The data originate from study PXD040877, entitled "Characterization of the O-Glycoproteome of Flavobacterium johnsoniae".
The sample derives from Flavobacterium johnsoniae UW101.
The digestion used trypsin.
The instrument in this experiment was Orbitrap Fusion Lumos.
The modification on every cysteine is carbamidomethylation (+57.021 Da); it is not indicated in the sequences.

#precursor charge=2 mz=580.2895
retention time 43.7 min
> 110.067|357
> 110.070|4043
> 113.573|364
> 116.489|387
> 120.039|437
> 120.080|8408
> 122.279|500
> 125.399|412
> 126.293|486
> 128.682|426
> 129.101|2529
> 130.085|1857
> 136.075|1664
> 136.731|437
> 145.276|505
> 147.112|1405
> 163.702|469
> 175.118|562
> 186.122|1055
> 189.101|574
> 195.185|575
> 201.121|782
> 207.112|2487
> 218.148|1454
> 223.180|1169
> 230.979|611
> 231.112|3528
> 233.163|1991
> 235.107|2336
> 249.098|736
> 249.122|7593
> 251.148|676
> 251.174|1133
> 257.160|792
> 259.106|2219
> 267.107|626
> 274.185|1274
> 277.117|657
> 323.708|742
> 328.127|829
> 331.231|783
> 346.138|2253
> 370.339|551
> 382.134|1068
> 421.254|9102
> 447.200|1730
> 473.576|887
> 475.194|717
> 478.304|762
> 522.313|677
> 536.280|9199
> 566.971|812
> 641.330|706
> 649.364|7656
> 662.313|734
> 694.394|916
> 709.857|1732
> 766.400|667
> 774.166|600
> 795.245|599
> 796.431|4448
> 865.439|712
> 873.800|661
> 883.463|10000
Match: EFSFIDFAR(me2), strong, 85%
Elemental formula: C56H78N12O15
Precursor error: -5.6 ppm
Share of listed intensity explained: 59%
Bonds covered: 6 of 8
Source protein: Tyrosine--tRNA ligase (tyrS, A5FMI1)
Location: 129-137
Taxon: Flavobacterium johnsoniae
Fragment ions:
> 110.067|357 unassigned
> 110.070|4043 unassigned
> 113.573|364 unassigned
> 116.489|387 unassigned
> 120.039|437 unassigned
> 120.080|8408 imm F
> 122.279|500 unassigned
> 125.399|412 unassigned
> 126.293|486 unassigned
> 128.682|426 unassigned
> 129.101|2529 unassigned
> 130.085|1857 unassigned
> 136.075|1664 unassigned
> 136.731|437 unassigned
> 145.276|505 unassigned
> 147.112|1405 unassigned
> 163.702|469 unassigned
> 175.118|562 unassigned
> 186.122|1055 y1-NH3
> 189.101|574 unassigned
> 195.185|575 unassigned
> 201.121|782 unassigned
> 207.112|2487 int. FS-CO
> 218.148|1454 unassigned
> 223.180|1169 unassigned
> 230.979|611 unassigned
> 231.112|3528 unassigned
> 233.163|1991 unassigned
> 235.107|2336 int. FS
> 249.098|736 unassigned
> 249.122|7593 a2
> 251.148|676 unassigned
> 251.174|1133 unassigned
> 257.160|792 y2-NH3
> 259.106|2219 b2-H2O
> 267.107|626 unassigned
> 274.185|1274 y2
> 277.117|657 b2
> 323.708|742 unassigned
> 328.127|829 unassigned
> 331.231|783 unassigned
> 346.138|2253 b3-H2O
> 370.339|551 unassigned
> 382.134|1068 unassigned
> 421.254|9102 y3
> 447.200|1730 unassigned
> 473.576|887 unassigned
> 475.194|717 unassigned
> 478.304|762 unassigned
> 522.313|677 unassigned
> 536.280|9199 y4
> 566.971|812 unassigned
> 641.330|706 unassigned
> 649.364|7656 y5
> 662.313|734 unassigned
> 694.394|916 unassigned
> 709.857|1732 unassigned
> 766.400|667 unassigned
> 774.166|600 unassigned
> 795.245|599 unassigned
> 796.431|4448 y6
> 865.439|712 unassigned
> 873.800|661 unassigned
> 883.463|10000 y7